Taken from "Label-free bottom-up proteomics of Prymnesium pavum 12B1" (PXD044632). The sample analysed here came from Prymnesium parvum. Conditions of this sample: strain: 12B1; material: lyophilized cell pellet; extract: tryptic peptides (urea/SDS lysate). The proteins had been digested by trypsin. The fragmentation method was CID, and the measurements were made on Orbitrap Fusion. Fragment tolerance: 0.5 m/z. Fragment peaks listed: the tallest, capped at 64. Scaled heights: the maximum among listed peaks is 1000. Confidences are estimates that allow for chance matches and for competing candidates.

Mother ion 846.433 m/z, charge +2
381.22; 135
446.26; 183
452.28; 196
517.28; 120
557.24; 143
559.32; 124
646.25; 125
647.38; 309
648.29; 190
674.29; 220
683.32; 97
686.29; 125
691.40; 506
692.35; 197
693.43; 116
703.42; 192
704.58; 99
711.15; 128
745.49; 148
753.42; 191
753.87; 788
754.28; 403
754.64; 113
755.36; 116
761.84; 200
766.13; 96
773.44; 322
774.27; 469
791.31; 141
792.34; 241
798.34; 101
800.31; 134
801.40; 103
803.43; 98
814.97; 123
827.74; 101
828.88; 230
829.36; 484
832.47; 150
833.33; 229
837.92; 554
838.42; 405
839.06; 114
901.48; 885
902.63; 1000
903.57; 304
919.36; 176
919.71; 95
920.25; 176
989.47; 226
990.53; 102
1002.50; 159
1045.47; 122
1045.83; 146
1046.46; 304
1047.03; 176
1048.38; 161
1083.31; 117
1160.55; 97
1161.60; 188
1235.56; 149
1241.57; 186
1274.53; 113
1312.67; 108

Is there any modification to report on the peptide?
Yes, it is modified: oxidation on M4.

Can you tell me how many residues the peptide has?
Peptide length = 17 residues.

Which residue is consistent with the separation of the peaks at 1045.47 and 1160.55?
The distance between the peaks is 115.08, which fits the residue mass of aspartate (D), 115.03.

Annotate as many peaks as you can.
381.22  y3
452.28  y4
691.40  y7
901.48  y9
1045.47  y11
1160.55  y12
711.15  y14^2+
647.38  b6
791.31  b8
674.29  y7-NH3
686.29  b7-H2O
773.44  b8-H2O
837.92  prec-H2O^2+
838.42  prec-NH3^2+
692.35  y7 13C

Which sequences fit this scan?
* VATM[Oxidation]LDGSPLPAAAYAK - 99%

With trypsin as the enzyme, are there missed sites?
None present.

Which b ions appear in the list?
b6 and b8.

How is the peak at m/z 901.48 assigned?
The peak at m/z 901.48 is the ion y9, which here means the last 9 residues (PLPAAAYAK), charge 1+.